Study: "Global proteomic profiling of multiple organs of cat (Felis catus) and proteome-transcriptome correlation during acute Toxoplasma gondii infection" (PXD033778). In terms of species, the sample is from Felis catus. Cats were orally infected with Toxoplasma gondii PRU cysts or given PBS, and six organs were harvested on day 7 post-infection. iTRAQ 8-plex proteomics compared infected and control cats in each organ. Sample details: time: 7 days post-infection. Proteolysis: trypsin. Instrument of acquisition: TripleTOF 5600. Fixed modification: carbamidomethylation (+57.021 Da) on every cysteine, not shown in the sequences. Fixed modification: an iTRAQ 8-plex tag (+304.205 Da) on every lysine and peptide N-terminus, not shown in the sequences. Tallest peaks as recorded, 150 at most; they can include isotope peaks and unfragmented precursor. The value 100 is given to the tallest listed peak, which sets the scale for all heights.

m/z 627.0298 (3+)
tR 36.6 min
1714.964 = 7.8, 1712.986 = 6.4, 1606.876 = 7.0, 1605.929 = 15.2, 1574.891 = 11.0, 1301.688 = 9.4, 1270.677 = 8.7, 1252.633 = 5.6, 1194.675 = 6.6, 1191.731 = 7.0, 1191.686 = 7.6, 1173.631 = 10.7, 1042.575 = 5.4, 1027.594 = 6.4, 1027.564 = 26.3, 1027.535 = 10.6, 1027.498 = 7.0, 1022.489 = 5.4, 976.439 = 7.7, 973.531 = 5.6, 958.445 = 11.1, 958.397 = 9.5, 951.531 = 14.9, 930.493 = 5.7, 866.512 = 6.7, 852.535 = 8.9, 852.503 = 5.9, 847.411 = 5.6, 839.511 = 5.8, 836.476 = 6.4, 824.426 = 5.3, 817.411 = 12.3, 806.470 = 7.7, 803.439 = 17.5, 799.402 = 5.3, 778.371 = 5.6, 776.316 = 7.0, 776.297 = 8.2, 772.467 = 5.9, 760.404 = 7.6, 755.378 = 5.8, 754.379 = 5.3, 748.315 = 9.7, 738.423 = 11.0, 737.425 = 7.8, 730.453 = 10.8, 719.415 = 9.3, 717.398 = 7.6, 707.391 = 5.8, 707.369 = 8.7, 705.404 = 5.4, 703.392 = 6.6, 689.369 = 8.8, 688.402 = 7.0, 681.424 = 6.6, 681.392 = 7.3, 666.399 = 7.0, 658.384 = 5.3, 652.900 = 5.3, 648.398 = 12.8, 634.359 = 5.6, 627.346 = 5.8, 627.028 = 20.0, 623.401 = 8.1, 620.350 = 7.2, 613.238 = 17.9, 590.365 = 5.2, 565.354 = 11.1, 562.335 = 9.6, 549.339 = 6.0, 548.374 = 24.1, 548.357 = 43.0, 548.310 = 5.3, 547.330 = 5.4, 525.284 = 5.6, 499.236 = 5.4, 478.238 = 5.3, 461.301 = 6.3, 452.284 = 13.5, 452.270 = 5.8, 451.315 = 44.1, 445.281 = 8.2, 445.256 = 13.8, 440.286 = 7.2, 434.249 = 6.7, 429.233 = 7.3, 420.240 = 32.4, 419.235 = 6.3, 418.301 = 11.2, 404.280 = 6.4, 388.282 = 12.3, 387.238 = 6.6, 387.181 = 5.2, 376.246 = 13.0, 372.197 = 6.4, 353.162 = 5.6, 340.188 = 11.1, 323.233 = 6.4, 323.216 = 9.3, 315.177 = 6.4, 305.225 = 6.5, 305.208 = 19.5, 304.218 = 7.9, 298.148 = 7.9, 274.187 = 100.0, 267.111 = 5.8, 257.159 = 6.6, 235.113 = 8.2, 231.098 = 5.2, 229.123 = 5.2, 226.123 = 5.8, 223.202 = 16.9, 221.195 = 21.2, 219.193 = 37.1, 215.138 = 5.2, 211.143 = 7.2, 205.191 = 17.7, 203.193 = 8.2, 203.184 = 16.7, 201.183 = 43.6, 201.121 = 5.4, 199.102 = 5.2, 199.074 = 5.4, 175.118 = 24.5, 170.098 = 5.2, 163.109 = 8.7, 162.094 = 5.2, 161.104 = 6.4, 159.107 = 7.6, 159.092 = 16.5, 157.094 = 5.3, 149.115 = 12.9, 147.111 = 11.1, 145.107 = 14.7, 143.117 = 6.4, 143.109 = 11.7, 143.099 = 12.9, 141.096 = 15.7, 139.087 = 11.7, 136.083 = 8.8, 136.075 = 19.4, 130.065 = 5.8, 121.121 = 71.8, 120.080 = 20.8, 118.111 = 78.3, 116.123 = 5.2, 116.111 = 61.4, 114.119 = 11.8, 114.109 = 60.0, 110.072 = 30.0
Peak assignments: 114.11 = reporter | 114.12 = reporter | 116.11 = reporter | 118.11 = reporter | 121.12 = reporter | 159.09 = imm. W | 175.12 = y1 | 257.16 = y2-NH3 | 274.19 = y2 | 420.24 = b1 | 652.90 = b6^2 | 737.43 = b7-NH3^2 | 799.40 = y6-H2O | 817.41 = y6 | 852.54 = b2 | 930.49 = y7 | 1027.56 = y8 | 1191.73 = b5 | 1605.93 = b8
Suggested sequence: DKPLELWDVR
Confidence: 99%
Modified residues: only the fixed ones | Calculated mass: 1878.0825 Da | Mass error: -7.9 ppm | Matched intensity: 30% | Cleavages seen: 8 of 9 | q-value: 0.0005 | Protein: WD repeat domain 11 (WDR11, A0ABI7WS85) | Position in protein: 663-672 | Measured neutral mass: 1878.068 Da